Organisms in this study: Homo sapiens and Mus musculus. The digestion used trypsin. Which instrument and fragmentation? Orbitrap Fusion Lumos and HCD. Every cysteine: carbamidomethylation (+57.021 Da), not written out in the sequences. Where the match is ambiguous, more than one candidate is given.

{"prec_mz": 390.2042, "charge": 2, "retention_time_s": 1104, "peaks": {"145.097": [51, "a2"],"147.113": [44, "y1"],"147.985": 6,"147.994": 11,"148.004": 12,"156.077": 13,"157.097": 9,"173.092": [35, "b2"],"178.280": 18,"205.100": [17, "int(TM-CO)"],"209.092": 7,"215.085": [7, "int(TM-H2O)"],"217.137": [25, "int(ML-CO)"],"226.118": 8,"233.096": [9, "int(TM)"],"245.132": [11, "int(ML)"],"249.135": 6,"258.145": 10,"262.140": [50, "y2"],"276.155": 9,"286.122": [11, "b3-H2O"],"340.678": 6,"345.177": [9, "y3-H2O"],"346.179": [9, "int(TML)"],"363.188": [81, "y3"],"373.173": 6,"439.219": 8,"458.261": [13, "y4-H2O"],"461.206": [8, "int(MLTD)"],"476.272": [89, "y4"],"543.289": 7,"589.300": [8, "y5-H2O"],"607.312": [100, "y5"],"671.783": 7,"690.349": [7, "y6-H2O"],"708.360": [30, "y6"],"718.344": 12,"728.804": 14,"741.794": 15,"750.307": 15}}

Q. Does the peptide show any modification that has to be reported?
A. No modifications to list.

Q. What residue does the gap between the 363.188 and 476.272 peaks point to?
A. Spacing 113.084 -> leucine or isoleucine (L/I), residue mass 113.084.

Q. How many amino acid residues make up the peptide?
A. It has 7 residues.

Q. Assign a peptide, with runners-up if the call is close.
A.
* ATMLTDK (probable)

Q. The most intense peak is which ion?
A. The annotation at m/z 607.312 is y5, which stands for the last 5 residues (MLTDK), charge 1+.

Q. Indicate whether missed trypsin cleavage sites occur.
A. No missed sites.